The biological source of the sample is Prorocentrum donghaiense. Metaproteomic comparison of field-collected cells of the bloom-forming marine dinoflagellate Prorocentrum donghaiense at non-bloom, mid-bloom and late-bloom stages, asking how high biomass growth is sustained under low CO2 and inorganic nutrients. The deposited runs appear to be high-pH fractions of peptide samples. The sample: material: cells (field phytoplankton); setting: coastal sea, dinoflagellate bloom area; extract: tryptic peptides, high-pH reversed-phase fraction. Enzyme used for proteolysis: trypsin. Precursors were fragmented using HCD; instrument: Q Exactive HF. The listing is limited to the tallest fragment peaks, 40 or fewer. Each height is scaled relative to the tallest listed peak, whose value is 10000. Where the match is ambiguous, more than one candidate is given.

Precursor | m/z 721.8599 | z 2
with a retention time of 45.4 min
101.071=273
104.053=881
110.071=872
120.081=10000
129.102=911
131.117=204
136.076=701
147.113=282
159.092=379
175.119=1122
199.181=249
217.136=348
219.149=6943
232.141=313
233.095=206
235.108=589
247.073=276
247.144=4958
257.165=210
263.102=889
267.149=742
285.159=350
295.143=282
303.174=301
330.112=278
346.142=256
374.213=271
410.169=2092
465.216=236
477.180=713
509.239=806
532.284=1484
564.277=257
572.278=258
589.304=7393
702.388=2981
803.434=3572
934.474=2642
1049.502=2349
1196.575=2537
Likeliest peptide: VFFDMTIGGTAAGR (prob. 99%)
PTMs: none
Molecular formula: C64H99N17O19S
Calculated monoisotopic mass: 1441.7024 Da
Precursor mass error: +2.0 ppm
Matched intensity: 89%
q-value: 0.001
Measured neutral mass: 1441.705 Da
Peak assignments: imm(M) 104.05; imm(F) 120.08; y1+ 175.12; a2+ 219.15; y2+ 232.14; int MT 233.10; int FD-CO 235.11; int DM 247.07; b2+ 247.14; int FD 263.10; int FF-CO 267.15; int FF 295.14; y3+ 303.17; y4+ 374.21; int FFD 410.17; b4+ 509.24; y6+ 532.28; y7-NH3+ 572.28; y7+ 589.30; y8+ 702.39; y9+ 803.43; y10+ 934.47; y11+ 1049.50; y12+ 1196.58